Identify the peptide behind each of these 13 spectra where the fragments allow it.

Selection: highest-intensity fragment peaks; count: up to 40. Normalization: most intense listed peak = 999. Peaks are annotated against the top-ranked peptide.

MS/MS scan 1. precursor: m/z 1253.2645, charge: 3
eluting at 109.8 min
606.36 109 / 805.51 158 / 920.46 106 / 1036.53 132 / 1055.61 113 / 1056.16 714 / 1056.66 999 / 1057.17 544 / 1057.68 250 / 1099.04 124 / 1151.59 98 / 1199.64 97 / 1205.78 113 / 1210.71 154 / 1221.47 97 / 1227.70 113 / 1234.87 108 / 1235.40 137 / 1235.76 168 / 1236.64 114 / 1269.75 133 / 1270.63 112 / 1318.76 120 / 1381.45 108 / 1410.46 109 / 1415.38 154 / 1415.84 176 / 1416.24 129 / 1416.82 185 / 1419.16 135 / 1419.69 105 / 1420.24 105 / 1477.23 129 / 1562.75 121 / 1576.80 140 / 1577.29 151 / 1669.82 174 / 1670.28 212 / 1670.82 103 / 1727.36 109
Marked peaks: 805.51 [y7], 920.46 [y8 +D], 1269.75 [y11 +FSD], 1099.04 [y16(2+)], 1576.80 [y24(2+)], 1669.82 [y26(2+) +GE], 606.36 [b3 +(+304.21)-DGE], 1562.75 [b11], 1477.23 [b20(2+)], 1318.76 [b9 or b17(2+)], 1419.69 [b19(2+) or a10], 1270.63 [y11+i]
Peptide matches:
1. (+304.21)-DGEPIEN(+0.98)EEEDDEK(+304.21)HIFSDDSSELTIR (confidence 0.50)

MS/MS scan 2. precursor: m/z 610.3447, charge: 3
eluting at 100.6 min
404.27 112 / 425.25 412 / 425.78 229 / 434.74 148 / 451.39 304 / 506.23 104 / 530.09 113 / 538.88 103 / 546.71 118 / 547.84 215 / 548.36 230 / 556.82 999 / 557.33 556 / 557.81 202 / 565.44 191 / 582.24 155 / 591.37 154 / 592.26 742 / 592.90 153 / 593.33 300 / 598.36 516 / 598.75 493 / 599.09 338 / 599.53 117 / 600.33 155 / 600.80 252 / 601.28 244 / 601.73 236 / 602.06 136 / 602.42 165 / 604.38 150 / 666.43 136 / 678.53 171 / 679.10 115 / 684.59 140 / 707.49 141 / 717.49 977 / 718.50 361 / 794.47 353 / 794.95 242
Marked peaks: 451.39 [y1 +K(+304.21)], 565.44 [y2 +N], 666.43 [y3 +T], 434.74 [y5(2+) +N(+0.98)S], 556.82 [y7(2+) +PF], 404.27 [b1 +(+304.21)-V], 604.38 [b3 +AE], 717.49 [b4 +I], 538.88 [b7(2+) +PFN(+0.98)], 718.50 [b4+i]
Peptide matches:
1. (+304.21)-VAEIPFN(+0.98)STNK(+304.21) (confidence 0.95)
Calculated mass: 1828.0192 Da | Share of listed intensity explained: 32% | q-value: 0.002

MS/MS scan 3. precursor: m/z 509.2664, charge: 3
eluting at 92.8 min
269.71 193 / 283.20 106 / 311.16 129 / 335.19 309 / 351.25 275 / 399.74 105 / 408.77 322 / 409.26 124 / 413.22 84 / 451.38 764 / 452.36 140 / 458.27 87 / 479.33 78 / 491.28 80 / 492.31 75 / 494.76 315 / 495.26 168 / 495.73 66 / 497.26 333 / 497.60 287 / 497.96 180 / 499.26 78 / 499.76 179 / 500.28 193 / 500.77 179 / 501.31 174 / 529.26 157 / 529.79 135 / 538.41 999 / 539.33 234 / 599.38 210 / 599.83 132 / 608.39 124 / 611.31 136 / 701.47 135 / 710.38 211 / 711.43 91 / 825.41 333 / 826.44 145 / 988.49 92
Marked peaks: 451.38 [y1 +K(+304.21)], 538.41 [y2 +S], 269.71 [y2(2+)], 701.47 [y3 +Y], 351.25 [y3(2+)], 408.77 [y4(2+) +D], 458.27 [y5(2+) +V], 608.39 [y8(2+) +SVN], 311.16 [b2 +FY], 497.26 [b4 +SV], 611.31 [b5 +N], 710.38 [b6 +V], 825.41 [b7 +D], 413.22 [b7(2+)], 988.49 [b8 +Y], 494.76 [b8(2+)], 599.38 [y8-18(2+)], 479.33 [b4-18], 529.26 [b9-18(2+)], 283.20 [a2], 452.36 [y1+i], 539.33 [y2+i], 711.43 [b6+i], 826.44 [b7+i]
Peptide matches:
1. FYSVNVDYSK(+304.21) (confidence 0.99)
Calculated mass: 1524.7767 Da | Share of listed intensity explained: 70% | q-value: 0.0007 | Protein's organism: Mus musculus

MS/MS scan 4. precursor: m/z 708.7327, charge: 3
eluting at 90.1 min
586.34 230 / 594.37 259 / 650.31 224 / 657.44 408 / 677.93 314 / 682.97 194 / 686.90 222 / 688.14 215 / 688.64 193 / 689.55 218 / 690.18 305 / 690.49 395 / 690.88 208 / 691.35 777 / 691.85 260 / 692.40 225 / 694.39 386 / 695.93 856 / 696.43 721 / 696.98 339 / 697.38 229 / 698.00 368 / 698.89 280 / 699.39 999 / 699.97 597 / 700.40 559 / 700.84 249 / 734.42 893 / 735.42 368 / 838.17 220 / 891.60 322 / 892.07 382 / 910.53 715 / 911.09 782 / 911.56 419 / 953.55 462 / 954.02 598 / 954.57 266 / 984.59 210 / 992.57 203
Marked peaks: 586.34 [y6], 657.44 [y7 +A], 695.93 [y11(2+)], 984.59 [y15(2+)], 677.93 [b8(2+)], 734.42 [b5 or b9(2+)], 891.60 [y14(2+) or b13(2+)]
Peptide matches:
1. RWIYDTSK(+304.21)LASGVPAR (confidence 0.65)

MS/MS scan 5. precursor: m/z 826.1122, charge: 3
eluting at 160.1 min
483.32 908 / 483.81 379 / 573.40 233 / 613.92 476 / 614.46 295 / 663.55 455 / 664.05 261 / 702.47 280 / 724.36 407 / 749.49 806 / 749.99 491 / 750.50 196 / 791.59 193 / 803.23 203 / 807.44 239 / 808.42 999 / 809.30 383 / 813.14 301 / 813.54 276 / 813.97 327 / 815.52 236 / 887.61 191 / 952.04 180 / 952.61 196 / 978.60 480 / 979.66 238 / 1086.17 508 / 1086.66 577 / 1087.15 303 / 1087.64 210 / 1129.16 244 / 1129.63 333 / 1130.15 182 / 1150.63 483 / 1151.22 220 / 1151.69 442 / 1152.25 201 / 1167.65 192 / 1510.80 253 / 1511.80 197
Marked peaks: 573.40 [y5], 702.47 [y6 +E], 815.52 [y7 +I], 978.60 [y8 +Y], 1150.63 [y10 +GD], 1510.80 [y13 +FNV], 813.54 [y14(2+) +D], 483.32 [b3(2+) +(+304.21)-LK(+304.21)D], 613.92 [b5(2+) +FN], 663.55 [b6(2+) +V], 749.49 [b8(2+) +GD], 887.61 [b10(2+) +YI], 952.04 [b11(2+) +E], 1151.22 [b15(2+)], 979.66 [y8+i], 1511.80 [y13+i]
Peptide matches:
1. (+304.21)-LK(+304.21)DFNVGDYIEAVLDR with an M+1 precursor (confidence 0.65)
2. (+304.21)-LK(+304.21)DFN(+0.98)VGDYIEAVLDR (confidence 0.20)
The 1 Da shift has two readings: isotope or deamidation.
Protein's organism: Mus musculus

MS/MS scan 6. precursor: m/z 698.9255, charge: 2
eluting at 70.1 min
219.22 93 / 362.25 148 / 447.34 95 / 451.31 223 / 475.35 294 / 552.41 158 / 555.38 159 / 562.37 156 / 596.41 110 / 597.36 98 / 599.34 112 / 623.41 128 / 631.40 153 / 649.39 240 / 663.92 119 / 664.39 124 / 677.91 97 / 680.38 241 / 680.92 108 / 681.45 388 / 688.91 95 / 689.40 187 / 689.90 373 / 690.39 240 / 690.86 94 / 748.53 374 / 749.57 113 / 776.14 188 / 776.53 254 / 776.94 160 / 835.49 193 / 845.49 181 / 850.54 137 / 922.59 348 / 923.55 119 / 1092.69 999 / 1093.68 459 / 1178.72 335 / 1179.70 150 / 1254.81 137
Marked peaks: 451.31 [y1 +K(+304.21)], 552.41 [y2 +T], 748.53 [y4 +PV], 835.49 [y5 +S], 922.59 [y6 +S], 362.25 [b1 +(+304.21)-G], 475.35 [b2 +L], 562.37 [b3 +S], 649.39 [b4 +S], 845.49 [b6 +PV], 631.40 [b4-18], 447.34 [a2], 689.90 [precursor-18(2+)], 749.57 [y4+i], 923.55 [y6+i]
Peptide matches:
1. (+304.21)-GLSSPVTK(+304.21) (confidence 0.90)
Calculated mass: 1395.8547 Da | Share of listed intensity explained: 38% | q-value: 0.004

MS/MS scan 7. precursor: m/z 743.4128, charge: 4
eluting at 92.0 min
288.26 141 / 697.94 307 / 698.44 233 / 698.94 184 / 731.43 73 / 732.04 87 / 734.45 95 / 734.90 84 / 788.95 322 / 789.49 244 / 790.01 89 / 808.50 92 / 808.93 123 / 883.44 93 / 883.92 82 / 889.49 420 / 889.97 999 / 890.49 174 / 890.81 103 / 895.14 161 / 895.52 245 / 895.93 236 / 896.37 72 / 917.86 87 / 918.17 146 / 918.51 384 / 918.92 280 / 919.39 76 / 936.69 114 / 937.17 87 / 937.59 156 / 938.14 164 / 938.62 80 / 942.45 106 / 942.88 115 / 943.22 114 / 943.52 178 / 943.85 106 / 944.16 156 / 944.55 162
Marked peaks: nothing assigned
Peptide matches: unknown

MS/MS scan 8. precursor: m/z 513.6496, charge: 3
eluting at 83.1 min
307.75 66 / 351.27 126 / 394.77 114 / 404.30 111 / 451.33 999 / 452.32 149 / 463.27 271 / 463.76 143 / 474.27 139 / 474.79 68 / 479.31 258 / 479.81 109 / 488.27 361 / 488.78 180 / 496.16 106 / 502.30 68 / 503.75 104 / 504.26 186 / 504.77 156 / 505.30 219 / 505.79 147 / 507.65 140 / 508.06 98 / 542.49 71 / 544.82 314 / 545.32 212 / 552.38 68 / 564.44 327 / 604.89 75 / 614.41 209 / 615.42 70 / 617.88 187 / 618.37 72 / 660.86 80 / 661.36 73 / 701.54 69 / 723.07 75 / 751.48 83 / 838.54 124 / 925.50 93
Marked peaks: 451.33 [y1 +K(+304.21)], 564.44 [y2 +I], 701.54 [y3 +H], 351.27 [y3(2+)], 394.77 [y4(2+) +S], 404.30 [b1 +(+304.21)-V], 751.48 [b4 +FTV], 838.54 [b5 +S], 488.27 [b6(2+) +H], 544.82 [b7(2+) +I], 479.31 [b6-18(2+)], 508.06 [precursor-18(3+)], 452.32 [y1+i]
Peptide matches:
1. (+304.21)-VFTVSHIK(+304.21) (confidence 0.95)
Calculated mass: 1537.9442 Da | Share of listed intensity explained: 48% | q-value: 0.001 | Protein's organism: Mus musculus

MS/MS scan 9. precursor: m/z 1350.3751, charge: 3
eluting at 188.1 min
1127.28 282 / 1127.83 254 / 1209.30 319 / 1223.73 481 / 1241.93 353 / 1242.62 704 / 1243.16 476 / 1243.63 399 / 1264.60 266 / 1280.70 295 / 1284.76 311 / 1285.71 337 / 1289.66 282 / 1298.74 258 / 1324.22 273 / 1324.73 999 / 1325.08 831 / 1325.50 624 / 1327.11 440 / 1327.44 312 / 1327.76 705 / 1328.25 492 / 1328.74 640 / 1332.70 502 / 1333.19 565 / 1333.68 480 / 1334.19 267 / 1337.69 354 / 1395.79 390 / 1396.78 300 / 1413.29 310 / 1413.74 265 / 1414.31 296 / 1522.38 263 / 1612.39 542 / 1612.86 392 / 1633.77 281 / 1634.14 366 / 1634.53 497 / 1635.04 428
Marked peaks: 1284.76 [y9], 1127.28 [y14(2+)], 1298.74 [y17(2+) +EVD], 1327.11 [y18(2+) +G], 1413.29 [y20(2+) +GN(+0.98)], 1223.73 [b8], 1280.70 [b9 +G], 1395.79 [b10 +N(+0.98)], 1289.66 [y17-18(2+)], 1396.78 [b10+i]
Peptide matches:
1. (+304.21)-VIDIFDTDGN(+0.98)GEVDFK(+304.21)EFIEGVSQFSVK(+304.21) with an M+1 precursor (confidence 0.30)

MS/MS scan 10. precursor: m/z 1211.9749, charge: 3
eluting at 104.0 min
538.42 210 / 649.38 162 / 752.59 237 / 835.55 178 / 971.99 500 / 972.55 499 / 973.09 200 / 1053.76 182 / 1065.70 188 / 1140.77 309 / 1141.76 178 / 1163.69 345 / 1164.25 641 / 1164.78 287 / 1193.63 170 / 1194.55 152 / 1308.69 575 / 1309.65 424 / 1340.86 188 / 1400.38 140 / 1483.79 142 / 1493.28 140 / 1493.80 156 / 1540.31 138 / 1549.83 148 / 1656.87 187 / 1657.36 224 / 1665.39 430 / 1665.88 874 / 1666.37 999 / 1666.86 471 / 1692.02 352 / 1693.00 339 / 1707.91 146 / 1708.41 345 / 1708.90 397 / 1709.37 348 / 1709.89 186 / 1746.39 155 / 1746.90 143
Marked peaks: 538.42 [y2 +SK(+304.21)], 752.59 [y4 +TL], 1053.76 [y7 +STL], 1140.77 [y8 +S], 1340.86 [y10 +SL], 1692.02 [y13 +STY], 1163.69 [y16(2+) +SK(+304.21)D], 1400.38 [y20(2+)], 1493.28 [y22(2+) +SV], 649.38 [b3 +(+304.21)-SQE], 835.55 [b5 +SV], 1065.70 [b7 +TE], 1193.63 [b8 +Q], 1308.69 [b9 +D], 971.99 [b12(2+) +SK(+304.21)D], 1141.76 [y8+i], 1194.55 [b8+i], 1309.65 [b9+i], 1693.00 [y13+i]
Peptide matches:
1. (+304.21)-SQESVTEQDSK(+304.21)DSTYSLSSTLTLSK(+304.21) (confidence 0.90)
Calculated mass: 3632.9037 Da | Share of listed intensity explained: 41% | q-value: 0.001

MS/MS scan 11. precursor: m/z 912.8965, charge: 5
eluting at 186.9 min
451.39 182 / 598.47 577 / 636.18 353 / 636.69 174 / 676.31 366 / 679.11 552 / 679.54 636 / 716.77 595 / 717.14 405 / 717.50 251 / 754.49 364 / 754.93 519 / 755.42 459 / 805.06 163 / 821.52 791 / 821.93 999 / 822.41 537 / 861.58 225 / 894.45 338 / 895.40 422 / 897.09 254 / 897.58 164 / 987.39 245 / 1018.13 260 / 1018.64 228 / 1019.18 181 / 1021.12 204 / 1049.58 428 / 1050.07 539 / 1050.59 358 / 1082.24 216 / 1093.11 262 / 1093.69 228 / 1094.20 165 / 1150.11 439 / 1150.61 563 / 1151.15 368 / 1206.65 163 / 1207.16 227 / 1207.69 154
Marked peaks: 451.39 [y1 +K(+304.21)], 598.47 [y2 +F], 987.39 [y5 +FNQ], 679.54 [y9(2+)], 1021.12 [y14(2+)], 1049.58 [y15(2+) +G], 1093.11 [y16(2+) +S], 1150.11 [y17(2+) +N], 1206.65 [y18(2+) +L], 676.31 [b7(2+)], 755.42 [b9(2+) +AS], 805.06 [b10(2+) +V], 861.58 [b11(2+) +I], 897.09 [b12(2+) +A], 1018.13 [b14(2+) +LE]
Peptide matches:
1. (+304.21)-K(+304.21)PPTFGDASVIALELLNSGYEFDEGSIIFNQFK(+304.21) with an M+1 precursor (confidence 0.80)
2. (+304.21)-K(+304.21)PPTFGDASVIALELLN(+0.98)SGYEFDEGSIIFNQFK(+304.21) (confidence 0.05)
Protein's organism: Mus musculus

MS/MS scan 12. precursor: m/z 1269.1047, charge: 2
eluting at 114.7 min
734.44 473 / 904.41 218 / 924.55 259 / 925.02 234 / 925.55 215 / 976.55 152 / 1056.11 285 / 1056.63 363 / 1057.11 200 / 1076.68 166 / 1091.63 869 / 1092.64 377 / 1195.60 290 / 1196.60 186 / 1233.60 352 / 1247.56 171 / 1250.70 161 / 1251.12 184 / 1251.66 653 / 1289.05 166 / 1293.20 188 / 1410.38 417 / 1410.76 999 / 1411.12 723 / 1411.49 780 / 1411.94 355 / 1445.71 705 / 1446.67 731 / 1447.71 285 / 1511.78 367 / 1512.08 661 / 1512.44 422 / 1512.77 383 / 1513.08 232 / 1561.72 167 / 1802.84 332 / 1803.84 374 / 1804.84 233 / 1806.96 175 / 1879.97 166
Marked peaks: 1195.60 [y9], 1445.71 [y11 +SY], 1802.84 [y14 +LED], 734.44 [b4], 976.55 [b6 +LE], 1091.63 [b7 +D], 1092.64 [b7+i], 1196.60 [y9+i], 1446.67 [y11+i], 1803.84 [y14+i]
Peptide matches:
1. (+304.21)-TVNDLEDSYGQQWTYEQR with an M+1 precursor (confidence 0.45)

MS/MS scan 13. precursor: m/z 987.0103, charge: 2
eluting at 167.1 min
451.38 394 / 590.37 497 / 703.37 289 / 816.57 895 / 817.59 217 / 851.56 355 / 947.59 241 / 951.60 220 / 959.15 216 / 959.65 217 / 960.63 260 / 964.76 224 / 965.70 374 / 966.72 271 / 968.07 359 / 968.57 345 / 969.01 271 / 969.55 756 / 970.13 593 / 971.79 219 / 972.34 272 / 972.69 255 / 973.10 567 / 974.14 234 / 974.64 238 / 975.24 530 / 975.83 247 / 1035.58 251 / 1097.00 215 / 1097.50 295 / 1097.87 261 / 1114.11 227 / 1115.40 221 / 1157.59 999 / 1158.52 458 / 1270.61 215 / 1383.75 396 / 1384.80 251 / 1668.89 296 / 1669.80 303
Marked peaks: 451.38 [y3 +EFR], 1157.59 [y8], 1270.61 [y9 +I], 1383.75 [y10 +L], 590.37 [b3 +(+304.21)-AVD], 703.37 [b4 +L], 816.57 [b5 +I], 817.59 [b5+i], 1158.52 [y8+i], 1384.80 [y10+i]
Peptide matches:
1. (+304.21)-AVDLIPWMEYEFR (confidence 0.60)

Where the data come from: The sample is from Mus musculus. The study asks whether bank vole prion protein (BVPrP), a near-universal prion acceptor, has a different protein interaction network than mouse PrP in brain. Brains of knock-in mice expressing BVPrP, wild-type mice and PrP knockout controls were crosslinked in vivo by formaldehyde perfusion, PrP complexes were immunoprecipitated, and interactomes were compared by iTRAQ-labelled mass spectrometry. Transcardiac 2% formaldehyde perfusion crosslinking; brain lysate immunoprecipitation with anti-PrP Fab (HuM-D18) beads; acid elution, TCEP reduction, 4-vinylpyridine alkylation, trypsin digestion, iTRAQ 8-plex labelling, C18 cleanup; LC-MS/MS on Orbitrap Fusion. The sample: material: brain; treatment: in vivo formaldehyde crosslinking (transcardiac perfusion); extract: anti-PrP immunoprecipitation eluate (HuM-D18 Fab), tryptic peptides. Enzyme used for proteolysis: trypsin. MS/MS on Orbitrap Fusion, fragmentation by CID. Fragments were measured at unit resolution, so match them within 0.5 m/z.